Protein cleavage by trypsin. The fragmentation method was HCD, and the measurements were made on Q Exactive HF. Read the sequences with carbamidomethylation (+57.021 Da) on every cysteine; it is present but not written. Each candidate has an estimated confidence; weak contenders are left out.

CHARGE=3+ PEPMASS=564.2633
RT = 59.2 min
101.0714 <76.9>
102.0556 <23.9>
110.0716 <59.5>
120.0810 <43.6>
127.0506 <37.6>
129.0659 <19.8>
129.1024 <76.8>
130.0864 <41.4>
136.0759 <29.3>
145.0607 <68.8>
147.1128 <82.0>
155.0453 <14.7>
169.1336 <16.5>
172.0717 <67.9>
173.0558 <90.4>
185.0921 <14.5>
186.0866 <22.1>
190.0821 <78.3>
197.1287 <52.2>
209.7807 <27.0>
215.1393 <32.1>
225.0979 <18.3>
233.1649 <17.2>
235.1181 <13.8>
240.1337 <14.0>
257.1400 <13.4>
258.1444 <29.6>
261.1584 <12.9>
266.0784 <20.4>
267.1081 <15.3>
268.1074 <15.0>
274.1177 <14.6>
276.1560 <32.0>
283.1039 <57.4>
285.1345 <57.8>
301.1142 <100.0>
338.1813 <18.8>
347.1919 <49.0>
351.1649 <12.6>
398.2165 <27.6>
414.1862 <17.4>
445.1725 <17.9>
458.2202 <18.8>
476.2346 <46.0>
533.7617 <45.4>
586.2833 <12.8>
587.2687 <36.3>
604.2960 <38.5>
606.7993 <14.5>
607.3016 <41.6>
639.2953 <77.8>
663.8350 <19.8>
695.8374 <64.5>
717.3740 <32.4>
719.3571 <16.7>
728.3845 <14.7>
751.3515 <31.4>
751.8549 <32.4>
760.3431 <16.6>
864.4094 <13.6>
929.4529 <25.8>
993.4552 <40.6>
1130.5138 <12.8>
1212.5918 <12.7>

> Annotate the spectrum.
301.1142 (b3), 173.0558 (b2), 147.1128 (y1), 639.2953 (y10++), 101.0714 (imm Q), 129.1024 (y1-H2O), 145.0607 (a2), 695.8374 (y11++), 110.0716 (imm H), 285.1345 (internal FH), 283.1039 (b3-H2O), 347.1919 (y3), 476.2346 (y4), 120.0810 (imm F), 130.0864 (y1-NH3), 993.4552 (y8), 604.2960 (y5), 587.2687 (y5-NH3), 717.3740 (y6), 751.8549 (y12-NH3++ isotope), 276.1560 (y2), 751.3515 (y12-NH3++), 258.1444 (y2-H2O), 398.2165 (internal LFH), 929.4529 (y8-CH4SO), 102.0556 (imm E), 186.0866 (internal GQ), 663.8350 (y11-CH4SO++), 458.2202 (y4-H2O), 414.1862 (b7++), 233.1649 (internal LF-CO), 267.1081 (internal HE), 155.0453 (b2-H2O), 864.4094 (y7), 257.1400 (internal FH-CO), 261.1584 (internal LF), 1130.5138 (y9), 586.2833 (y5-H2O)

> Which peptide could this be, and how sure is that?
DGQLFHEM(ox)IQEAEK (confidence 0.99)

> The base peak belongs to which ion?
Ion: b3. m/z: 301.1142. Corresponds to the first 3 residues (DGQ), charge 1+.

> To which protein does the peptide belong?
Oil body-associated protein 1B (OBAP1B, Q8GWR2), residues 174 to 187; the same sequence is also encoded elsewhere (other genes: 1).

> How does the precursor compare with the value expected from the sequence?
From the calculated m/z, 564.2629, an error of +0.7 ppm follows.

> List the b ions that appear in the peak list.
b2, b3 and b7.